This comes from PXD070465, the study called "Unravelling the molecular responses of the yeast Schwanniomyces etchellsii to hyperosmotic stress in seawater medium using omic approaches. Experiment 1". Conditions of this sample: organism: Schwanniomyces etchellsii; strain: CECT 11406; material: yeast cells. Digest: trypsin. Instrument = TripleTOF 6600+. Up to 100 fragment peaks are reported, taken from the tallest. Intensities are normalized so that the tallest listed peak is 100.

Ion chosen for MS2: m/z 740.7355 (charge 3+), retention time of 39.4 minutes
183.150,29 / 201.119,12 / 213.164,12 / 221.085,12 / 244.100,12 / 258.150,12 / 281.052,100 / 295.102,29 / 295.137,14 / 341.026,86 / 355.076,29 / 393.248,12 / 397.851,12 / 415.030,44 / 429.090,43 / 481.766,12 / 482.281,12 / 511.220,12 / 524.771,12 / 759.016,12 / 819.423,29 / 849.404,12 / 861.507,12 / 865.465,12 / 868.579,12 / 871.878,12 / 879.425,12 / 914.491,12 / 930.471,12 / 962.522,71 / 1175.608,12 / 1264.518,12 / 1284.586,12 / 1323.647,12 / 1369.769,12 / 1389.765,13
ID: VLYDSAALNTPLPTFLESIR
ID confidence: toss-up, 60%
Measured neutral mass: 2219.185 Da
Peak annotations: y7 (865.465) | y8 (962.522) | y8^2+ (481.766) | y12-H2O (1369.769) | y17-NH3^2+ (914.491) | b9-NH3 (930.471)